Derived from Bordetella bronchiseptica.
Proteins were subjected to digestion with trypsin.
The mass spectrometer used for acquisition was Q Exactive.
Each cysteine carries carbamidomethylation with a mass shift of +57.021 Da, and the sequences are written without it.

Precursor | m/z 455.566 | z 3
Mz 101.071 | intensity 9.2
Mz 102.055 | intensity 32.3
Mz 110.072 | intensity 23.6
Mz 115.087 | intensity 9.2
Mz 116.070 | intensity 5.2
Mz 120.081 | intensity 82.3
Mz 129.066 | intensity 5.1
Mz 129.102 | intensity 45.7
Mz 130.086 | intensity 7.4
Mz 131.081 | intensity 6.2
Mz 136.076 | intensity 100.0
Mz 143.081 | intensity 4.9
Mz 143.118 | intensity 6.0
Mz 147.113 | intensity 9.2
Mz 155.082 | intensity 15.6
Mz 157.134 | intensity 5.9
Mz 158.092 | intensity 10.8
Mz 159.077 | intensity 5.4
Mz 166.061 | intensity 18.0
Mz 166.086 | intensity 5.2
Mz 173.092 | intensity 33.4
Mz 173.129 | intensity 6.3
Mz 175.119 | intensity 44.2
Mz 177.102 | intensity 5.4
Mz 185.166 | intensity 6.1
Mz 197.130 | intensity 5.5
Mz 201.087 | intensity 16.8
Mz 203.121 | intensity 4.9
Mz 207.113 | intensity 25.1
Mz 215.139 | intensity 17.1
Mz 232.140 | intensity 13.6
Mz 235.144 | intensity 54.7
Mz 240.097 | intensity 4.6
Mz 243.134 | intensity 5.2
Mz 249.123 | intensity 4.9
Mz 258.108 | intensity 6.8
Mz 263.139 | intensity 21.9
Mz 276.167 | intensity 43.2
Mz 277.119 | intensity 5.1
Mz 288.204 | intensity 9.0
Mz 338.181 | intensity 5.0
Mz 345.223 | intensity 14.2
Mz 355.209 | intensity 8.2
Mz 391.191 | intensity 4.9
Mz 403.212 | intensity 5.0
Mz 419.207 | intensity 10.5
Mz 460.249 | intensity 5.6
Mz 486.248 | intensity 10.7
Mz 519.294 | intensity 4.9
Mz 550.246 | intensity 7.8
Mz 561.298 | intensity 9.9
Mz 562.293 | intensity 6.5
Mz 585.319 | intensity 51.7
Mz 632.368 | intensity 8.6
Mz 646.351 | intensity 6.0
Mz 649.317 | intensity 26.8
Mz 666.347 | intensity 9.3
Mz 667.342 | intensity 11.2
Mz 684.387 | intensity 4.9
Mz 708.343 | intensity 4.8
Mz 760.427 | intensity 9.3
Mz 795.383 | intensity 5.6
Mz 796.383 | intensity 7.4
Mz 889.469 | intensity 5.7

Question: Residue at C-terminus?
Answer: Arginine, written R.

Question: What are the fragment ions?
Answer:
175.119 y1 +R
276.167 y2 +T
391.191 y3 +D
519.294 y4 +K
632.368 y5 +L
760.427 y6 +Q
889.469 y7 +E
201.087 b2 +AE
258.108 b3 +G
158.092 y1-NH3
240.097 b3-H2O
173.092 a2
101.071 immonium Q
102.055 immonium E
120.081 immonium F

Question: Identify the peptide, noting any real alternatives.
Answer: AEGAFEQLKDTR, 99%